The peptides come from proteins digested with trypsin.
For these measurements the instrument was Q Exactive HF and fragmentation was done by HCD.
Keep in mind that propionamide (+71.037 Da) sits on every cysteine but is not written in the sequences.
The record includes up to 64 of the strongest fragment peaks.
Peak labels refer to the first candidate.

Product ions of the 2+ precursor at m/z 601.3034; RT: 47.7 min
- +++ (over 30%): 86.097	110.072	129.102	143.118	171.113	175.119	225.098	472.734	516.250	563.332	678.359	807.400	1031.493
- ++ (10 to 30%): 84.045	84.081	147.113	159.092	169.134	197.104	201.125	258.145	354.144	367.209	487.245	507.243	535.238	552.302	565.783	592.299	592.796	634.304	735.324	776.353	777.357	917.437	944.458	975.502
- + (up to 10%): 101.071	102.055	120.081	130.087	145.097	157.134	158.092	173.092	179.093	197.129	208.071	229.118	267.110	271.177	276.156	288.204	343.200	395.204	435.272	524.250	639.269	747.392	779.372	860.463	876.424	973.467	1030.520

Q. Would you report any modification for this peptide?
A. No, none to report.

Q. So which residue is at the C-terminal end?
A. R, that is, arginine.

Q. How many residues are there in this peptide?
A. Its length is 10 residues.

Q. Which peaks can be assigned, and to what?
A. y1 (175.119), y2 (288.204), y3 (435.272), y4 (563.332), y5 (678.359), y6 (807.400), y7 (944.458), y7(2+) (472.734), y8 (1031.493), y8(2+) (516.250), y9(2+) (565.783), b2 (171.113), b3 (258.145), b4 (395.204), b5 (524.250), b6 (639.269), y1-17 (158.092), y2-17 (271.177), y8-18(2+) (507.243), a2 (143.118), a4 (367.209), precursor-18(2+) (592.299), SH-28 internal (197.104), SH internal (225.098), HE internal (267.110), SHE internal (354.144), immonium E-18 (84.045), immonium L/I (86.097), immonium Q (101.071), immonium E (102.055), immonium H (110.072), immonium F (120.081), precursor-18(2+) 13C (592.796)

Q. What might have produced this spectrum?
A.
* AVSHEDQFLR: very strong, 99%

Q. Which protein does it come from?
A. Disintegrin and metalloproteinase domain-containing protein 10 (ADAM10, O14672), residues 52 to 61.

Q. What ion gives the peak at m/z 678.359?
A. You are looking at y5 at m/z 678.359, which corresponds to the last 5 residues (DQFLR), charge 1+.

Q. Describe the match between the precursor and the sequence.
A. That is an error of +2.9 ppm, since the calculated m/z is 601.3016.